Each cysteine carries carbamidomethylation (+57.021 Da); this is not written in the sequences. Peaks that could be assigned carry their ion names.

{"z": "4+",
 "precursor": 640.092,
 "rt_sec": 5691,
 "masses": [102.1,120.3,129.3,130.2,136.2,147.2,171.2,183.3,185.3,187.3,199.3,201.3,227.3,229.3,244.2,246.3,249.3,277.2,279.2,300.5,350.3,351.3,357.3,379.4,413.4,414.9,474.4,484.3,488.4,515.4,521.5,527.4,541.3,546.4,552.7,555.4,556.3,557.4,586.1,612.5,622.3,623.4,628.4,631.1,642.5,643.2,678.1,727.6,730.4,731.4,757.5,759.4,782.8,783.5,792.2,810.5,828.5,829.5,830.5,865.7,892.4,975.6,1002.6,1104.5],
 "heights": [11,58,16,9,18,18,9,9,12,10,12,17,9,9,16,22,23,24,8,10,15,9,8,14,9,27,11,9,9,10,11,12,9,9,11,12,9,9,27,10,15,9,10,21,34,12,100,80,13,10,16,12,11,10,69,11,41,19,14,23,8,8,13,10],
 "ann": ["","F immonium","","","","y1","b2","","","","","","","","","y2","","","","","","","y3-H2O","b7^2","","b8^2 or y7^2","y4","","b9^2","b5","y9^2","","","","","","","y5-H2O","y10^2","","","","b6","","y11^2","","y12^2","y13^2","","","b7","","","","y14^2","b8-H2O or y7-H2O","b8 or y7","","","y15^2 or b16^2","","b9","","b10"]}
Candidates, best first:
1. (+26)-SGKSELEAFEVALENVRPTVEVK (60%)
Neutral mass: 2556.339 Da

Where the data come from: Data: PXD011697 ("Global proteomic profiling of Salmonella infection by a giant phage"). The sample: organism: Salmonella enterica serovar Typhimurium; material: cells; medium: M9CA medium with glucose. The digestion used trypsin. The instrument was Orbitrap Fusion Lumos. Fragment masses are of low resolution, good to about 0.5 m/z.